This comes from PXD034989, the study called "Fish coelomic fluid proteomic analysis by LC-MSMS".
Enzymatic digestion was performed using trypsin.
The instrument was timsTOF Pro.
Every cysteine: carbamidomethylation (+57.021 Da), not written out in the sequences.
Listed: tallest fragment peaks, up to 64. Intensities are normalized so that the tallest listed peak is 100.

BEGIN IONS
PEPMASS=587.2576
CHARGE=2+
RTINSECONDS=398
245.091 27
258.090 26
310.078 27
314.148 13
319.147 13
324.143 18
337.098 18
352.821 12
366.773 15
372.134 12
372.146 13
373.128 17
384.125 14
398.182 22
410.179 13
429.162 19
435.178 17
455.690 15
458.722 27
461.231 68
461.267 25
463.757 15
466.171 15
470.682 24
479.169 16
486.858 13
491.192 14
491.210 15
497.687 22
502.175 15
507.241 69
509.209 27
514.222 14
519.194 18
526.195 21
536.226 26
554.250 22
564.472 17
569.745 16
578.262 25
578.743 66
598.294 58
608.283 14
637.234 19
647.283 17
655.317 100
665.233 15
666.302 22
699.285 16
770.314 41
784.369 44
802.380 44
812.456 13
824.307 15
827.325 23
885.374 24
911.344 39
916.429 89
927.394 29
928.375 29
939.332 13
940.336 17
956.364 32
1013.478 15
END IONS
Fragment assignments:
m/z 461.231: y5
m/z 598.294: y6
m/z 655.317: y7
m/z 802.380: y8
m/z 916.429: y9
m/z 458.722: y9^2
m/z 1013.478: y10
m/z 507.241: y10^2
m/z 258.090: b2
m/z 372.134: b3
m/z 519.194: b4
m/z 770.314: b7
m/z 827.325: b8
m/z 956.364: b9
m/z 784.369: y8-H2O
m/z 502.175: b4-NH3
m/z 939.332: b9-NH3
m/z 491.210: a4
m/z 928.375: a9
m/z 578.262: prec-H2O^2
m/z 578.743: prec-NH3^2
Candidate sequences: {"CPNFGHGGEAK": "near certain"}
Mods: only the fixed ones; Molecular formula: C49H72N16O16S; Calculated mass: 1172.5033 Da; Explained intensity: 51%; From protein: Hemopexin (hpxb, A0A674EBN8)